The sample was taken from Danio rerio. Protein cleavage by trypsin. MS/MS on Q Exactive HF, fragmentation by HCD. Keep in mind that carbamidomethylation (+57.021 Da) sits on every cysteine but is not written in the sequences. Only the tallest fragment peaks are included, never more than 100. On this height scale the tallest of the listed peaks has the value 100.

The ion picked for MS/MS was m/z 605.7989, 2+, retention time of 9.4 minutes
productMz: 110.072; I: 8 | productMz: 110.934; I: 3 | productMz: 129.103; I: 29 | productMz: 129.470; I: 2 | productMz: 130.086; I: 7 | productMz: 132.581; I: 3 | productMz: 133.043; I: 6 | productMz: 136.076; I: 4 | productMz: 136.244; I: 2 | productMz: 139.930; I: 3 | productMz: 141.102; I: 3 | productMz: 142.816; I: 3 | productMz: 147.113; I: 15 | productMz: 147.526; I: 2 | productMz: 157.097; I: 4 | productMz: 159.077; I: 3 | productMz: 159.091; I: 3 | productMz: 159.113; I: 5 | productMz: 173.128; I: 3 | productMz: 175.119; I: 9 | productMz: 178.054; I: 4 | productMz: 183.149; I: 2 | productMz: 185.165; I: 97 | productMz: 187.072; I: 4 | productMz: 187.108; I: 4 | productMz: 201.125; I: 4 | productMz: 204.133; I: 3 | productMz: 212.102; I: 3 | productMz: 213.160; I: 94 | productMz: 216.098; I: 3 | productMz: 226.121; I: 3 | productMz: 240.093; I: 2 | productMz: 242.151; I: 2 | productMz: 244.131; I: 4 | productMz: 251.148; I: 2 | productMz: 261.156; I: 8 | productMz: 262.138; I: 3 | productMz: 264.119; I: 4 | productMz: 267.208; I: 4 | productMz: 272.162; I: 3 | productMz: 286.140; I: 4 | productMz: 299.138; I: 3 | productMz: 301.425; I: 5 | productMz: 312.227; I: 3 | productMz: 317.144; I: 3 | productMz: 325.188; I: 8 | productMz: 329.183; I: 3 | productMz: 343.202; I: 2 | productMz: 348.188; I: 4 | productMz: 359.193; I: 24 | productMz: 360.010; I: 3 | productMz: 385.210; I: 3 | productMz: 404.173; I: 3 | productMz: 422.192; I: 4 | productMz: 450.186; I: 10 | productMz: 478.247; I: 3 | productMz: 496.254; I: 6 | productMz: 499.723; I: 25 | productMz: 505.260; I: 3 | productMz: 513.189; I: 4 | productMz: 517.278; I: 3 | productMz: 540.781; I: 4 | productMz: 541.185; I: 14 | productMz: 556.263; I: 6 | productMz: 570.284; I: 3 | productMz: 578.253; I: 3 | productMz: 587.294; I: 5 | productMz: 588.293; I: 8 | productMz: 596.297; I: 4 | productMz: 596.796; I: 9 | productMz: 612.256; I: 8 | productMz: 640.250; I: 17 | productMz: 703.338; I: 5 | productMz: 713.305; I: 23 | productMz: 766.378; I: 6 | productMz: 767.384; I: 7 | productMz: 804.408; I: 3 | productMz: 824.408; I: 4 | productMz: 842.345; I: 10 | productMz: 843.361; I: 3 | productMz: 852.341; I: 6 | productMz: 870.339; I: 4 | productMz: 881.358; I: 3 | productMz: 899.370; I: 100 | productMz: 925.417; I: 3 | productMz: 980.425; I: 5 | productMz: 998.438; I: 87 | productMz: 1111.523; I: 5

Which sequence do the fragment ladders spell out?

The precursor ion at m/z 605.7989 carries charge 2+, so its neutral mass is 1209.583 Da.

Starting from water plus a proton (19.018), the y series reads from the C-terminus:
y1 147.113: +128.095 = K
y2 262.138: +115.025 = D
y3 359.193: +97.055 = P
y4 496.254: +137.061 = H
y6 713.305: +217.051 = a gap that could be C(+57.02) + G
y7 842.345: +129.040 = E
y8 899.370: +57.025 = G
y9 998.438: +99.068 = V
y10 1111.523: +113.085 = L/I
MH+ minus the last y ion: 99.07 = V

b series, read from the N-terminus, starting from a proton (1.007):
b2 213.160: +212.153 = a gap that could be L/I + V
b3 312.227: +99.067 = V

Putting the steps together: VLVGE(217.051 Da)HPDK. This is not a full sequence. Mass does not tell L from I, so L stands for either.

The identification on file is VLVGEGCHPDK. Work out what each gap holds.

- GC(cam): calculated 217.052, observed 217.051
Its calculated mass is 1209.581 Da, and the precursor gives 1209.583.

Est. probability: 0.99
Ions assigned:
899.370,y8
185.165,a2
213.160,b2
998.438,y9
129.103,y1-H2O
499.723,y9 2+
359.193,y3
713.305,y6
147.113,y1
842.345,y7
450.186,y8 2+
596.796,precursor-H2O 2+
110.072,imm(H)
130.086,y1-NH3
133.043,imm(C(cam))
496.254,y4
556.263,y10 2+
980.425,y9-H2O
1111.523,y10
244.131,y2-H2O
187.072,GE internal
286.140,VGE internal
157.097,VG internal
881.358,y8-H2O
159.077,GE-CO internal
478.247,y4-H2O
312.227,b3
262.138,y2